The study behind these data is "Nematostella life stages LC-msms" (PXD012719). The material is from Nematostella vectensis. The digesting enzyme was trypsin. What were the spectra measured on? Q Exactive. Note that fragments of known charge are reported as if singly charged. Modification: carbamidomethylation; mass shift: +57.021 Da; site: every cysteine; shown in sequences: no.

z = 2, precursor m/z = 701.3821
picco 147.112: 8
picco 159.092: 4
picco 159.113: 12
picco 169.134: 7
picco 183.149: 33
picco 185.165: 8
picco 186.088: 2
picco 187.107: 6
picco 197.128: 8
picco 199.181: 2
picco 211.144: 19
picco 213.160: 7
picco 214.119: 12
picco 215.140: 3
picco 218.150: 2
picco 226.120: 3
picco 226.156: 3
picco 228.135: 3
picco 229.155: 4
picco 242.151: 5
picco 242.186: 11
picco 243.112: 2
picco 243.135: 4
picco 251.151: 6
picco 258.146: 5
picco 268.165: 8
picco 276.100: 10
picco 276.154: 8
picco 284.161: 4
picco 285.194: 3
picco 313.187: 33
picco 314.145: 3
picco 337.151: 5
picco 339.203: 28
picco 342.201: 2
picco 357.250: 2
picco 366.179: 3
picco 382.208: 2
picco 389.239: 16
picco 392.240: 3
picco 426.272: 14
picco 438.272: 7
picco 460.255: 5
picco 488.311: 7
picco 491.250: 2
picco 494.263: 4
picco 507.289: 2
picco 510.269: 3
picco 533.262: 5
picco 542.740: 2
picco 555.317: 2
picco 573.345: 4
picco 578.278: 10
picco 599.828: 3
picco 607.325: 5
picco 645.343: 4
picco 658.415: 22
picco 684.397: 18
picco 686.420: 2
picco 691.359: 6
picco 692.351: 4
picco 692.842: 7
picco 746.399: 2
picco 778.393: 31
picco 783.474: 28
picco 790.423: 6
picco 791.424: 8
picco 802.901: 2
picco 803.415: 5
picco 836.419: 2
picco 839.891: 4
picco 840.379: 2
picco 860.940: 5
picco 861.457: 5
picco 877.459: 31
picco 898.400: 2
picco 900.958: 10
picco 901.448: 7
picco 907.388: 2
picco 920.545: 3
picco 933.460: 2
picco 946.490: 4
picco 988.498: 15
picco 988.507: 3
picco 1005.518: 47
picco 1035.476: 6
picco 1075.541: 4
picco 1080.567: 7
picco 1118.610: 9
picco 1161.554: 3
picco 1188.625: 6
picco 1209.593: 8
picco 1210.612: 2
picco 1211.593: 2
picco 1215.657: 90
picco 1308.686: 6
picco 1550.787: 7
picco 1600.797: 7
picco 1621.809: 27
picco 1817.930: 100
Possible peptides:
1. SVPIQVSLSNTEK (confidence 99%)
Calculated monoisotopic mass: 1400.7511 Da
Precursor error: -1.0 ppm
Share of listed intensity explained: 34%
Cleavages seen: 10 of 12
Source protein: Eukaryotic translation initiation factor 3 subunit A (v1g190699, A7SK48)
Location: 336-348
Organism: Nematostella vectensis
Cleavage: one end was not made by the enzyme
Residues whose order the peaks leave open: S1-V2, N10-T11
Ion assignments:
1215.657  y(11)
1005.518  y(9)
877.459  y(8)
778.393  y(7)
339.203  int. PIQ
988.498  y(9)-NH3
159.113  a(2)
578.278  y(5)
1118.610  y(10)
276.154  y(2)
147.112  y(1)
438.272  int. VPIQ
187.107  b(2)
691.359  y(6)
258.146  y(2)-H2O
284.161  b(3)
494.263  y(9)-H2O^2
507.289  b(5)-H2O
491.250  y(4)